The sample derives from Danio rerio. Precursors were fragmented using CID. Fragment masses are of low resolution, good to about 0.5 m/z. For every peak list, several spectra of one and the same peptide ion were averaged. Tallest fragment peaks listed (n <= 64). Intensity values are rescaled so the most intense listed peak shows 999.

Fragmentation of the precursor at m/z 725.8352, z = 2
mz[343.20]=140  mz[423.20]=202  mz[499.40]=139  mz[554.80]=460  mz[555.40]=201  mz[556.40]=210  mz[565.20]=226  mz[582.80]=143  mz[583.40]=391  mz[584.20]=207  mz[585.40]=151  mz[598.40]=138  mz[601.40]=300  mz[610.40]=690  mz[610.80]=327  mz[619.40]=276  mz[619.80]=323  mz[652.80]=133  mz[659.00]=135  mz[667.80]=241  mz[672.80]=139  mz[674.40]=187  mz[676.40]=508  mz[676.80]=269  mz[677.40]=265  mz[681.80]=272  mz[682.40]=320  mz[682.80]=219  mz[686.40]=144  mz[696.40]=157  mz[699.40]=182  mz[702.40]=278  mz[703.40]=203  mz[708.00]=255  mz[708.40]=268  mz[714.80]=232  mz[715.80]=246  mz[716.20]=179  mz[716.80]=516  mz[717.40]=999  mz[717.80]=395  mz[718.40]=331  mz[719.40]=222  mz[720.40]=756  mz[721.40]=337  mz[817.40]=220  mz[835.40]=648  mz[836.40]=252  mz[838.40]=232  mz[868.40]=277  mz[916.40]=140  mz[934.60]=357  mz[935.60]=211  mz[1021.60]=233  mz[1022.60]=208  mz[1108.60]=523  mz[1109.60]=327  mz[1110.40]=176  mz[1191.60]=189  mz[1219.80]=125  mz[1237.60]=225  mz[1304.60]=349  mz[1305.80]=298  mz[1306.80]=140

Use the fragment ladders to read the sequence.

Precursor: m/z 725.8352; charge: 2+; neutral mass: 1449.656 Da.

Reading from the C-terminal end, the y series starts at water plus a proton (19.018):
y 423.20: +404.18 = a stretch of undetermined residues
y 583.40: +160.20 = maybe C + G; order not shown
y 720.40: +137.00 = H
y 835.40: +115.00 = D
y 934.60: +99.20 = V
y 1021.60: +87.00 = S
y 1108.60: +87.00 = S
y 1237.60: +129.00 = E
Delta mass, final y ion to intact peptide (MH+): 213.06 = maybe G + R, or N + V; order not shown

b series (read from the N-terminus; start 1.007, a proton):
b 343.20: +342.19 = maybe R + W; order not shown
b 868.40: +525.20 = a stretch of undetermined residues
b 1191.60: +323.20 = maybe H + W; order not shown
b 1304.60: +113.00 = L/I
Between the last b ion and the whole peptide (MH+ - H2O): 128.05 = K/Q

The complement of y 423.20 lies 163.13 from b 1191.60: Y

These steps get as far as <213.06>ESSVDH<160.20>YL(K/Q), leaving the gaps open. Mass does not tell L from I, so L stands for either.

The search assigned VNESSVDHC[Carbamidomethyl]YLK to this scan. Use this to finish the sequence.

213.06: VN, 213.111 by calculation
160.20: C[Carbamidomethyl], 160.031 by calculation
Whole peptide: calculated 1449.656 Da, measured 1449.656.

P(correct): 0.99
Labelled peaks:
423.20,y3
583.40,y4
720.40,y5
835.40,y6
934.60,y7
1021.60,y8
1108.60,y9
554.80,y9^2
1237.60,y10
619.40,y10^2
676.40,y11^2
343.20,b3
868.40,b8
1191.60,b10
1304.60,b11
702.40,y5-H2O
817.40,y6-H2O
598.40,b6-H2O
716.80,parent-H2O^2
721.40,y5 isotope
836.40,y6 isotope
935.60,y7 isotope
1109.60,y9 isotope